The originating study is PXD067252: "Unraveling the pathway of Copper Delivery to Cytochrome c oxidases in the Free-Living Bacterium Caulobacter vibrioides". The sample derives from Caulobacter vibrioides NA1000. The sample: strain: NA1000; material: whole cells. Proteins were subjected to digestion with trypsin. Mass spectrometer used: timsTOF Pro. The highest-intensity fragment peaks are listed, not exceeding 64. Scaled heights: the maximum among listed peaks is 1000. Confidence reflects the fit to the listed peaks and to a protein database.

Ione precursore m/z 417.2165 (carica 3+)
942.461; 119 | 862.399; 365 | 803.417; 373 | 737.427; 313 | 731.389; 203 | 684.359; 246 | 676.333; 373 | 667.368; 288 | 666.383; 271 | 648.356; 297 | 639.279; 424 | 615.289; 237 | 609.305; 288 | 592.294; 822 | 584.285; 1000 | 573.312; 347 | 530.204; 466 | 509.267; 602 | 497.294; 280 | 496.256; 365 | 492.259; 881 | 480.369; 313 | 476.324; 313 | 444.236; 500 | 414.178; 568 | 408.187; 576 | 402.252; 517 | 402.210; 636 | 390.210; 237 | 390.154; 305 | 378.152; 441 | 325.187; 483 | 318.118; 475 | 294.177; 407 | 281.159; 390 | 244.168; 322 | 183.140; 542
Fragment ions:
402.21	y7²⁺
496.26	y4
584.29	b5
803.42	y7
Best candidate: AVFEHLGMFAK, highly likely, 85%
Elemental formula: C59H88N14O14S | Calculated monoisotopic mass: 1248.6325 Da | Precursor mass error: -3.9 ppm | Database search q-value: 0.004 | Protein match: TetR-family transcriptional regulator (CCNA_02287, A0A0H3CA16) | Position in protein: 192-202 | Protein's organism: Caulobacter vibrioides | Precursor neutral mass: 1248.628 Da | Order taken from the database: A1-E4, L6-G7, M8-K11